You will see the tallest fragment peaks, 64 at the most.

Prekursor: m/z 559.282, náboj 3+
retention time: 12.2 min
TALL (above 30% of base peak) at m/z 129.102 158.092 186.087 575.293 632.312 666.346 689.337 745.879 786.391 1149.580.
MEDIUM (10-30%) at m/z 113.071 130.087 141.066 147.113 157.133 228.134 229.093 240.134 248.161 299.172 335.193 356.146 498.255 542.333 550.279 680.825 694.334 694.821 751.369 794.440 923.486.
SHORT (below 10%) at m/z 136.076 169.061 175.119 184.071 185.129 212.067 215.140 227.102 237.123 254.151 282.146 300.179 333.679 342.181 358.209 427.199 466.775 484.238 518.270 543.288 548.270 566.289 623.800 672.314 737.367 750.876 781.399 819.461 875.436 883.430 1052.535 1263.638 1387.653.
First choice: NAINNPEEKPAYSTK
Match confidence: 99%
Not ruled out: nothing close
Modifications: none
Theoretical neutral mass: 1674.8213 Da
Matched intensity: 73%
Bonds covered: 13 of 14
Taxon: Cellulophaga lytica
Neutral mass: 1674.824 Da
Explained peaks: 129.102 y1-H2O | 130.087 y1-NH3 | 136.076 immonium Y | 147.113 y1 | 157.133 AI-CO internal | 158.092 a2 | 169.061 b2-NH3 | 185.129 AI internal | 186.087 b2 | 227.102 PE internal | 228.134 IN internal | 229.093 NN internal | 248.161 y2 | 282.146 b3-NH3 | 299.172 b3 | 333.679 y6 2+ | 335.193 y3 | 356.146 PEE internal | 484.238 PEEK internal | 498.255 y4 | 566.289 y10-H2O 2+ | 575.293 y10 2+ | 623.800 y11-NH3 2+ | 632.312 y11 2+ | 666.346 y6 | 680.825 y12-NH3 2+ | 689.337 y12 2+ | 737.367 y13-NH3 2+ | 745.879 y13 2+ | 781.399 y14 2+ | 794.440 y7 | 923.486 y8 | 1052.535 y9 | 1149.580 y10

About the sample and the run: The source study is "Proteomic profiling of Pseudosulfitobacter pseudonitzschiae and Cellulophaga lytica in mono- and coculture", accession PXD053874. The study covers Cellulophaga lytica and Pseudosulfitobacter pseudonitzschiae. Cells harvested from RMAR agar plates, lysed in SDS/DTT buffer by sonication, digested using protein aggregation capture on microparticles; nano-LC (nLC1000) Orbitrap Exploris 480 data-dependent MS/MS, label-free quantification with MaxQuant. The sample: material: cells from agar colonies; medium: RMAR agar (1.2% agar). Digestion: trypsin. Recorded with HCD fragmentation (instrument: Orbitrap Exploris 480).